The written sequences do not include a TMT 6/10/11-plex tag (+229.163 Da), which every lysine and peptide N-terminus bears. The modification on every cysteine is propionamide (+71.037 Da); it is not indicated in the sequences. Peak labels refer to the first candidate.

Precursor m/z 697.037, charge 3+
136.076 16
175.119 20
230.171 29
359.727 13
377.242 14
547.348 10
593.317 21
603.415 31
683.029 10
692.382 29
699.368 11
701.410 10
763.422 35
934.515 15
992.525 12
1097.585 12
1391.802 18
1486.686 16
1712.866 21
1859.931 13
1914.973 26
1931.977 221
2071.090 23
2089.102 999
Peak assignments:
2089.102	parent
763.422	b5
603.415	y3
230.171	cleaved tag
692.382	b4
1914.973	b13
1712.866	y13
593.317	b3
175.119	y1
1486.686	b11
136.076	Y immonium
934.515	y6
377.242	b1
359.727	y4^2+
992.525	b7
1097.585	y7
699.368	y10^2+
701.410	y4-NH3
Candidate: FSEVATQYSEDKAR 99%
Mods: only the fixed ones; Calculated mass: 2088.0893 Da; Explained intensity: 82%; Cleavages seen: 9 of 13; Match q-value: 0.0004; Measured neutral mass: 2088.089 Da

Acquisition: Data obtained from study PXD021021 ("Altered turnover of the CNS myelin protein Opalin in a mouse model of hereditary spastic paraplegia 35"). Organism(s): Mus musculus. The sample: material: brain myelin; mixed conditions: wild type and FA2H knockout at 6, 13 and 17 months. enzyme=trypsin. MS used: LTQ Orbitrap Velos. The software merged each recognised isotope cluster into one peak at charge 1.